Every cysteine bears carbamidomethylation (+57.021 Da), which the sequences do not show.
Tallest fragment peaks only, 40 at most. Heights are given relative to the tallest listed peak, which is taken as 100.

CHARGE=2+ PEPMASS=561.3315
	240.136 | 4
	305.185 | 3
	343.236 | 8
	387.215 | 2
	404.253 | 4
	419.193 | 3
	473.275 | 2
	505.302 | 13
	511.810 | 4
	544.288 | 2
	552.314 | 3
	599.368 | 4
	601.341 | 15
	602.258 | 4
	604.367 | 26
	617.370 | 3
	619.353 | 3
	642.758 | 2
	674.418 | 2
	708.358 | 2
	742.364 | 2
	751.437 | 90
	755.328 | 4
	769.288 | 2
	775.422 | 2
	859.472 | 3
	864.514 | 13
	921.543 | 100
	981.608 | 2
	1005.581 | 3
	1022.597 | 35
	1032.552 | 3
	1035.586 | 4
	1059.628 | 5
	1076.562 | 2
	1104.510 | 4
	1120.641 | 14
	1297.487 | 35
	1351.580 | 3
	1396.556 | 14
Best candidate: VTGLFVTVTGK [very strong]
Mods: none | Calculated monoisotopic mass: 1120.6492 Da | Error: -0.7 ppm | Explained intensity: 67% | Bond coverage: 8 of 10 | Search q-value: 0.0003 | Measured neutral mass: 1120.648 Da | Order not fixed by the main ion series: T9-K11
Matched peaks:
| m/z | ion |
|---|---|
| 921.54 | y9 |
| 751.44 | y7 |
| 1022.60 | y10 |
| 604.37 | y6 |
| 864.51 | y8 |
| 505.30 | y5 |
| 240.14 | b3-18 |
| 511.81 | y10^2+ |
| 599.37 | b6-18 |
| 404.25 | y4 |
| 617.37 | b6 |
| 305.19 | y3 |
| 1005.58 | y10-17 |

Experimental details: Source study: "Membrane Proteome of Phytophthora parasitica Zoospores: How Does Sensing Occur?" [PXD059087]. Species of origin: Phytophthora nicotianae. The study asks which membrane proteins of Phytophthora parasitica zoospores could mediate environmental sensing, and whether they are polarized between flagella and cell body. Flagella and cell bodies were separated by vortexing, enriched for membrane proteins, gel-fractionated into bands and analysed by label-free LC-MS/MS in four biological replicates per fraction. Experimental condition: material: zoospore cell body membrane fraction; time: zoospore stage; medium: V8 liquid medium, then 2% water agar for 7 days, zoospores released in water; extract: membrane-enriched (Mem-PER), SDS-PAGE gel band in-gel tryptic digest. The peptides result from digestion with trypsin. Acquired on timsTOF Pro.